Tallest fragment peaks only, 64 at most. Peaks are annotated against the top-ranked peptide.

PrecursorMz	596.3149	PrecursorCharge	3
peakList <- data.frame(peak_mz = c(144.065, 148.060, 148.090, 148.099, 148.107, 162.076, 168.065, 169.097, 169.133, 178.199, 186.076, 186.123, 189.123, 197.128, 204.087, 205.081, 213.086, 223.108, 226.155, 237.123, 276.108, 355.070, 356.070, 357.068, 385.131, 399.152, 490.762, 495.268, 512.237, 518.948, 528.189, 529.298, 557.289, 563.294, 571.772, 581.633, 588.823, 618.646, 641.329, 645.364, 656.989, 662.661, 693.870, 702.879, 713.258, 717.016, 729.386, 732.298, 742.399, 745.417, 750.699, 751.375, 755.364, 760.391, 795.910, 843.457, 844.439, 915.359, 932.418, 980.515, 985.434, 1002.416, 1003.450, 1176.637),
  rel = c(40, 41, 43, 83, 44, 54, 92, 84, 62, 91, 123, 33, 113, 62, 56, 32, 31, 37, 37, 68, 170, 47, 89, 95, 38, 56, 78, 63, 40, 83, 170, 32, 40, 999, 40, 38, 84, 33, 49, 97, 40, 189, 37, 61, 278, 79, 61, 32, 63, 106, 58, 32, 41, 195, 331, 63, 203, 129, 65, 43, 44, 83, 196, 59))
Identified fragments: a2 at 169.133, b2 at 197.128, y2 at 205.081, internal PADD at 399.152, y9++ at 490.762, internal PADDL at 512.237, y5 at 529.298, y16+++ at 563.294, y11++ at 588.823, y12++ at 645.364, y13-H2O++ at 693.870, y13++ at 702.879, b14++ at 742.399, y14++ at 760.391, y15++ at 795.910, y8 at 843.457, y16++ at 844.439, y9 at 980.515, y11 at 1176.637
Candidate: VPADDLPVHGEKPKVAD
How sure: almost certain, 99%
Modified residues: none
Elemental formula: C79H127N21O26
Monoisotopic mass: 1785.9261 Da
Precursor mass error: -1.8 ppm
Cleavages seen: 11 of 16
Taxon: Physcomitrium patens
Precursor neutral mass: 1785.923 Da
Order not fixed by the main ion series: P7-V8, G10-K12, P13-K14, A16-D17

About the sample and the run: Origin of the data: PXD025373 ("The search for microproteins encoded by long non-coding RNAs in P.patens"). organism=Physcomitrium patens. Sample conditions: material: gametophore; extract: endogenous peptides. The samples were not digested with a protease. The fragmentation method was HCD, and the measurements were made on Q Exactive HF.